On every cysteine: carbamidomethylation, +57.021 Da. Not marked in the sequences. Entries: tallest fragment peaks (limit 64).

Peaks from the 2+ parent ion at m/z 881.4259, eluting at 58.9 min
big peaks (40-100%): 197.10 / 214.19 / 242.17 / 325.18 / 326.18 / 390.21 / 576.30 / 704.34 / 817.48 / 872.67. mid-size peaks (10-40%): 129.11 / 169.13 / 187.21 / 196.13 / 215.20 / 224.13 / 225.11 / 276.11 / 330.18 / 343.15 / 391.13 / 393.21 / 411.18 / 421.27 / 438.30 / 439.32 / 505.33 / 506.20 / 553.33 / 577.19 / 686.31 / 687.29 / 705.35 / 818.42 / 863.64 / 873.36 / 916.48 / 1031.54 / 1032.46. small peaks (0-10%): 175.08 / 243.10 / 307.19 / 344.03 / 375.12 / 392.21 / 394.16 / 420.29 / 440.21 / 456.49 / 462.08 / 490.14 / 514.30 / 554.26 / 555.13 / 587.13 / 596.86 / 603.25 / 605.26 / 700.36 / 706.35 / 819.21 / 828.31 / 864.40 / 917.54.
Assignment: QITIDCDVIQADGGTR, probability 0.70; alternatively QITLDCDVIQADGGTR, probability 0.30
The I/L forms fit the peaks equally well.
Measured neutral mass: 1760.837 Da
Ions assigned (best match): 175.08 is y1 | 214.19 is a2 | 224.13 is b2-H2O | 242.17 is b2 | 276.11 is y2 | 325.18 is b3-H2O | 326.18 is b3-NH3 | 343.15 is b3 | 390.21 is y4 | 391.13 is y4 13C | 438.30 is b4-H2O | 456.49 is b4 | 505.33 is y5 | 553.33 is b5-H2O | 576.30 is y6 | 577.19 is y6 13C | 686.31 is y7-H2O | 687.29 is y7-NH3 | 704.34 is y7 | 705.35 is y7 13C | 817.48 is y8 | 828.31 is b7-H2O | 872.67 is prec-H2O++ | 873.36 is prec-NH3++ | 916.48 is y9 | 1031.54 is y10 | 1032.46 is y10 13C

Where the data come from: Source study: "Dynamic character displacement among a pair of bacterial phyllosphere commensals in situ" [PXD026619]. Species in the dataset: Rhizobium sp. Leaf68 and Sphingomonas sp. Leaf257. Enzymatic digestion was performed using trypsin. The mass spectrometer used was Orbitrap Fusion, with HCD as the fragmentation method. Fragment m/z values are accurate only to about 0.5.